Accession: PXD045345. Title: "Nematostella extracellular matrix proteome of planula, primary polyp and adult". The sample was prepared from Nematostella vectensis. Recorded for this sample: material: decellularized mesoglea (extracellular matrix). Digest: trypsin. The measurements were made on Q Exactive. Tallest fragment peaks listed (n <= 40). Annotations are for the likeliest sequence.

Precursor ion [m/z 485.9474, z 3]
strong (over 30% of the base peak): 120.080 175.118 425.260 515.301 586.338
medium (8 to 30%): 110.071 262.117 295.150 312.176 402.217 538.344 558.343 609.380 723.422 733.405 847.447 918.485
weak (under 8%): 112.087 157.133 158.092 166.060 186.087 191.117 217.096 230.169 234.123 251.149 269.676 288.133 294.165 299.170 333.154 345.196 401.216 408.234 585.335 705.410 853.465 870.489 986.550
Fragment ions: y1 +R 175.118 | y2 +H 312.176 | y3 +I 425.260 | y4 +I 538.344 | y4^2 269.676 | y5 +A 609.380 | y6 +N 723.422 | y7 +F 870.489 | b1 +[TMT6plex]-D 345.196 | b2 +G 402.217 | b3 +L 515.301 | b4 +A 586.338 | b5 +F 733.405 | b6 +N 847.447 | b7 +A 918.485 | y1-NH3 158.092 | y2-H2O 294.165 | y2-NH3 295.150 | y3-NH3 408.234 | y7-NH3 853.465 | a4 558.343 | a5 705.410 | int(NA) 186.087 | int(FN-CO) 234.123 | int(IH) 251.149 | int(FN) 262.117 | int(NAI) 299.170 | int(AFN) 333.154 | H immonium 110.071 | R-NH3 immonium 112.087 | F immonium 120.080 | whole tag 230.169
Ranked matches:
- [TMT6plex]-DGLAFNAIIHR | 99%
PTMs: a TMT 6/10/11-plex tag on the N-terminus; Calculated mass: 1454.8197 Da; Intensity explained: 96%; Cleavages seen: 10 of 10; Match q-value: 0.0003; Protein's organism: Nematostella vectensis